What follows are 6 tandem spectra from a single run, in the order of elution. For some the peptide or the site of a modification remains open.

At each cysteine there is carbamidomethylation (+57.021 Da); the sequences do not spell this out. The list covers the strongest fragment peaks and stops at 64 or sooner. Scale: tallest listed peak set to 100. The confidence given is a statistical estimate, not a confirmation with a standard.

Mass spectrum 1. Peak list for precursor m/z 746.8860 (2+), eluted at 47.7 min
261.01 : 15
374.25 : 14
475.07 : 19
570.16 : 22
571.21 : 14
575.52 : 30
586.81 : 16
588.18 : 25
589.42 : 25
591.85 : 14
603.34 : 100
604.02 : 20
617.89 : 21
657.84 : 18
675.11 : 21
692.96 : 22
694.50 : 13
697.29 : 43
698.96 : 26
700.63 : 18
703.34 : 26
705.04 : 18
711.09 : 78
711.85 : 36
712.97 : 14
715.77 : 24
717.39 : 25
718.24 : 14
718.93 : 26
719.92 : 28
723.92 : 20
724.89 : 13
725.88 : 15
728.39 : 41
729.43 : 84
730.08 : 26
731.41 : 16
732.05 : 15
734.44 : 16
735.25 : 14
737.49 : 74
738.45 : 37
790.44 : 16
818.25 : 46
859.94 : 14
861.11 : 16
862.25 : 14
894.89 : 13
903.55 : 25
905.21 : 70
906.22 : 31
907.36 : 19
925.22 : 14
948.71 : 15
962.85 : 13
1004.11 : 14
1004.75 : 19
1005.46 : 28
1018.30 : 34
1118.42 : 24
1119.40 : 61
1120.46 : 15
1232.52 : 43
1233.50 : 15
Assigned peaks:
ion	m/z
y(5)	603.34
y(7) +SQ	818.25
y(8) +S	905.21
y(9) +L	1018.30
y(10) +T	1119.40
y(11) +I	1232.52
b(4)	475.07
b(5) +L	588.18
b(6) +S	675.11
b(9) +SQD	1005.46
b(10) +I	1118.42
b(5)-H2O	570.16
b(2) or y(2)	261.01
parent-H2O^2+	737.49
y(8) isotope	906.22
y(10) isotope	1120.46
y(11) isotope	1233.50
Candidate sequences:
1. PYITLSSQDINNK (0.99)
Modifications: none

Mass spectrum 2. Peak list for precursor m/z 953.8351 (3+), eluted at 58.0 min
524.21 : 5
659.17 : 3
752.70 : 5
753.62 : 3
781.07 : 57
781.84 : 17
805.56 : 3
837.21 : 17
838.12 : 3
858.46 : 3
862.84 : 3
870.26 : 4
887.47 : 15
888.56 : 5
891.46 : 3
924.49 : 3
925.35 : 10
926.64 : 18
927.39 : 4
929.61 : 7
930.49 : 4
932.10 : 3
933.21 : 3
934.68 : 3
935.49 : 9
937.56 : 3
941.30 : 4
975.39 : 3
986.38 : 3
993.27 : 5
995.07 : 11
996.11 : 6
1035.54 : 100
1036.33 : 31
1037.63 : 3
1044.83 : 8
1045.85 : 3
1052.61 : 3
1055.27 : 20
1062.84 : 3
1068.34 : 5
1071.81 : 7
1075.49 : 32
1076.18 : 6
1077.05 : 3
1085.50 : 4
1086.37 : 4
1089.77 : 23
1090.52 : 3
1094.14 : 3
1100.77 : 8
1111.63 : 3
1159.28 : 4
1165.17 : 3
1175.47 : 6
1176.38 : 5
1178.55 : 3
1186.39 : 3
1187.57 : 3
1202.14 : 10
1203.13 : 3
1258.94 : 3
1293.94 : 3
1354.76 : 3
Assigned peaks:
ion	m/z
y(17)^2+	837.21
y(18)^2+ +T	887.47
y(20)^2+ +SQ	995.07
y(22)^2+ +VV	1094.14
y(24)^2+ +SE	1202.14
b(14)	1354.76
b(19)^2+	924.49
b(23)^2+	1100.77
Candidate sequences:
1. LSAAISEVVSQTPAPSTHAAAPLPGTEQK selected as M+1 (0.90)
Modifications: none

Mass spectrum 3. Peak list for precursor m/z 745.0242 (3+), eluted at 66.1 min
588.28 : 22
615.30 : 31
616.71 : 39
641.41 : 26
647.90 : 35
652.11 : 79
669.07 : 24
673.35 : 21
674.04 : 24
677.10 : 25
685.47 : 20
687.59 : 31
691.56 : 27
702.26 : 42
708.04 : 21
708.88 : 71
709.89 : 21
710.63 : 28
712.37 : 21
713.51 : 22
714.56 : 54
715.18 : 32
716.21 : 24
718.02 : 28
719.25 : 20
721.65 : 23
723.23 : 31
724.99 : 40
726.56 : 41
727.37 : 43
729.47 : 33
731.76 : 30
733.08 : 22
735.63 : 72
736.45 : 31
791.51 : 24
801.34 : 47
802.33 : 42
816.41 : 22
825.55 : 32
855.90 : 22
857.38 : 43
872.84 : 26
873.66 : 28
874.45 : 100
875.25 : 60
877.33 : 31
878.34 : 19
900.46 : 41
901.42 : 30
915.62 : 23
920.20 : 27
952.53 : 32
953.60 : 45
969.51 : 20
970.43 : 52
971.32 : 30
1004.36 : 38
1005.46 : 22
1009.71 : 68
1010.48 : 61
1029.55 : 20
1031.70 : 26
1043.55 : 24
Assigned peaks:
ion	m/z
y(5)	615.30
y(7) +LE	857.38
y(8) +F	1004.36
y(12)^2+	677.10
y(14)^2+ +NN[Deamidated]	791.51
y(16)^2+ +EK	920.20
b(18)^2+	1043.55
y(17)^2+ or b(17)^2+	970.43
y(8) isotope	1005.46
Candidate sequences:
1. YETEKNN[Deamidated]GAGYFLEHLAFK selected as M+1 (0.75)
2. YETEKN[Deamidated]NGAGYFLEHLAFK selected as M+1 (0.10)

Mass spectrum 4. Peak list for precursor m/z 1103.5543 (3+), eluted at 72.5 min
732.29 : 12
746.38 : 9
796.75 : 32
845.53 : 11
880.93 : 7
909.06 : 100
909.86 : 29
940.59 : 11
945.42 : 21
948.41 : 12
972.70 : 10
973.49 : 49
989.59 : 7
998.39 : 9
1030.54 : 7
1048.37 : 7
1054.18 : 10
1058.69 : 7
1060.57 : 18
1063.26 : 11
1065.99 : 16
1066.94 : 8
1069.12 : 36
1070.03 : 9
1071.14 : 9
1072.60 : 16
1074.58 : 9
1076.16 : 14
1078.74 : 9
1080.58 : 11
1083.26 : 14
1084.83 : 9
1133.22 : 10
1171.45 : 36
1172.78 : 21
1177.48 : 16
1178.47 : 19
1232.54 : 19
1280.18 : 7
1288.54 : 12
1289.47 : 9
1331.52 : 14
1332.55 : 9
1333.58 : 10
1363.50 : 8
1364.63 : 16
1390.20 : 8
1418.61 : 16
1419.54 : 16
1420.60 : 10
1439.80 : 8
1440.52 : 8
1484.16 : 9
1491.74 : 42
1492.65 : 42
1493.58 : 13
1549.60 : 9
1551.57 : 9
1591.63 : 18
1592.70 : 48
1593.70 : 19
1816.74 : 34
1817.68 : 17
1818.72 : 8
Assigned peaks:
ion	m/z
y(7)	732.29
y(8) +L	845.53
y(10) +QT	1074.58
y(11) +P	1171.45
y(12) +C	1331.52
y(13) +S	1418.61
y(14) +M	1549.60
y(17) +PGL	1816.74
y(17)^2+	909.06
y(20)^2+ +SVQ	1065.99
y(28)^3+	998.39
y(29)^3+ +P	1030.54
b(11)	1177.48
b(13) +SV	1363.50
b(14) +Q	1491.74
b(14)^2+	746.38
b(18)^2+	945.42
b(20)^2+ +SC	1069.12
b(23)^2+ +PQT	1232.54
b(24)^2+ +L	1288.54
b(27)^2+ +SNT	1439.80
y(12) isotope	1332.55
y(13) isotope	1419.54
b(14) isotope	1492.65
y(17) isotope	1817.68
Candidate sequences:
1. AFPSHLENPLASVQPGLMSCPQTLSNTSPVK selected as M+1 (0.90)
Modifications: only the fixed ones

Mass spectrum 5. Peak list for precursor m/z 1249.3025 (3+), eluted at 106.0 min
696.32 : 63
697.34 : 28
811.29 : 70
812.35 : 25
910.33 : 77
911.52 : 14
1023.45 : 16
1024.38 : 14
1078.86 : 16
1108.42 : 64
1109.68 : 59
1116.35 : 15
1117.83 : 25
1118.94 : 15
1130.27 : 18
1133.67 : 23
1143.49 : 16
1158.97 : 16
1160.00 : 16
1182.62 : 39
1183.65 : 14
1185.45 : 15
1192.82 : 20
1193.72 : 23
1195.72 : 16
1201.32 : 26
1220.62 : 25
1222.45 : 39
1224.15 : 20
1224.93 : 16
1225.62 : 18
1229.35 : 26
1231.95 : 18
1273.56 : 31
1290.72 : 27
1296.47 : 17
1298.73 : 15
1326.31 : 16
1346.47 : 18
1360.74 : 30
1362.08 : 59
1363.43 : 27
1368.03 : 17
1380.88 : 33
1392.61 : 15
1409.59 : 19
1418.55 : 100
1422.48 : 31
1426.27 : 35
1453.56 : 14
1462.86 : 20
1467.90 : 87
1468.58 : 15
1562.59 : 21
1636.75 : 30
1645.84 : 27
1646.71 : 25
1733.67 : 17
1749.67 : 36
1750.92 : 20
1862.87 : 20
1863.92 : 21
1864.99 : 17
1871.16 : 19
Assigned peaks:
ion	m/z
y(6)	696.32
y(7) +D	811.29
y(8) +V	910.33
y(9) +I	1023.45
y(13)	1422.48
y(21)^2+	1192.82
y(29)^2+	1645.84
b(11)	1229.35
b(12) +M	1360.74
b(14) +YL	1636.75
b(15) +I	1749.67
b(16) +I	1862.87
b(22)^2+	1290.72
b(23)^2+ +A	1326.31
b(24)^2+ +A	1362.08
b(25)^2+ +I	1418.55
b(26)^2+ +V	1467.90
y(6) isotope	697.34
y(7) isotope	812.35
y(8) isotope	911.52
b(16) isotope	1863.92
Candidate sequences:
1. VELLPALTDNYMYLIIDEDTQEAAIVDPVQPQK selected as M+1 (0.90)
Modifications: none

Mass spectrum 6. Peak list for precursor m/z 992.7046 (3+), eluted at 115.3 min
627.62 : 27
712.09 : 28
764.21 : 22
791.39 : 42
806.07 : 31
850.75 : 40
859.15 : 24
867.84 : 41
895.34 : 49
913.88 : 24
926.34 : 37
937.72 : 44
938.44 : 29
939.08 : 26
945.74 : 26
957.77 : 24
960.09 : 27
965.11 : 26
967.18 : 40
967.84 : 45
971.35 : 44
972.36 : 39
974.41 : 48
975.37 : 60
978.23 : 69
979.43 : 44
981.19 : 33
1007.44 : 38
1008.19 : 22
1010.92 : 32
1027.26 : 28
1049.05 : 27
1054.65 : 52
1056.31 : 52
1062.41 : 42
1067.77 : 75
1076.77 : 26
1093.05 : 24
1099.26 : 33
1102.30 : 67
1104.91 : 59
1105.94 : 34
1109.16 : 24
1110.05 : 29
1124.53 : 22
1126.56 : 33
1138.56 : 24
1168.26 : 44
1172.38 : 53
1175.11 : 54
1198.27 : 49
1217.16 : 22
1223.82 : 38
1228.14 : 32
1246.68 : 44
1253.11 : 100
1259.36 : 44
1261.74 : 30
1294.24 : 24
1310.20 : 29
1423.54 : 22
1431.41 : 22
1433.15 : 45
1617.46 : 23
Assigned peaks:
ion	m/z
b(9)	1062.41
b(16)^2+	957.77
b(19)^2+ +DSS	1102.30
b(22)^2+ +GEE	1259.36
b(19)-H2O^2+	1093.05
Candidate sequences:
1. EVEEDSEDEEM[Oxidation]SEDEDDSSGEEEVVI (0.40)

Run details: Digested with trypsin. Ions fragmented via CID. Fragment masses are of low resolution, good to about 0.5 m/z.